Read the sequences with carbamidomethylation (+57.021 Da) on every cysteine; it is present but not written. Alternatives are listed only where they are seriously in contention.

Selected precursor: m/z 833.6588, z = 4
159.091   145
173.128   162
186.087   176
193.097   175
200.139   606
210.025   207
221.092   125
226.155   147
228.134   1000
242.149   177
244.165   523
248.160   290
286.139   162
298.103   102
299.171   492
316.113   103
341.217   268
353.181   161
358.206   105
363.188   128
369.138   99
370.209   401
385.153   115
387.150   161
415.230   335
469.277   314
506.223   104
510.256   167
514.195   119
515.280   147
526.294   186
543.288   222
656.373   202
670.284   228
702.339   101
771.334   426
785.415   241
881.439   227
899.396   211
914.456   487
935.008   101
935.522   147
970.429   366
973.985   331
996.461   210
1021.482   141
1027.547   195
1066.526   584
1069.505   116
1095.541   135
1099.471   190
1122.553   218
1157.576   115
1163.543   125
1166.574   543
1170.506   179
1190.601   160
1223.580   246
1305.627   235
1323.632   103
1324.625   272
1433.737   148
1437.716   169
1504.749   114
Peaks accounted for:
mz,ion
244.165,y2
358.206,y3
415.230,y4
543.288,y5
656.373,y6
785.415,y7
914.456,y8
1027.547,y9
1190.601,y10
1305.627,y11
1433.737,y12
1166.574,y22++
228.134,b2
299.171,b3
370.209,b4
469.277,b5
526.294,b6
226.155,y2-H2O
1157.576,y22-H2O++
353.181,b4-NH3
1069.505,b11-H2O
200.139,a2
186.087,internal GQ
242.149,internal LQ
Top candidate: VQAAVGPM[Oxidation]TESLGEGQGQAAKDYIEELQGNPK
ID confidence: 99%
Modifications: oxidation on M8 | Theoretical neutral mass: 3330.6038 Da | Precursor error: +0.7 ppm | Share of listed intensity explained: 49% | Backbone bonds with an ion: 17 of 31 | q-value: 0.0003 | Source protein: Apolipoprotein A-II (apoa2, A0A1S3N7Q2) | Location: 51-82 | Taxon: Salmo salar | Observed mass: 3330.606 Da

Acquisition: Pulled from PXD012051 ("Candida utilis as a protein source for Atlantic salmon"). The sample was taken from Salmo salar. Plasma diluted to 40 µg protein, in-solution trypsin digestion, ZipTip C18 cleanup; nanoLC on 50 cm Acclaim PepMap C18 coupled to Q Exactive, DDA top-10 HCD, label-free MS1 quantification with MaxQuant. The sample: material: blood plasma. The enzyme used for digestion was trypsin. Which instrument? Q Exactive.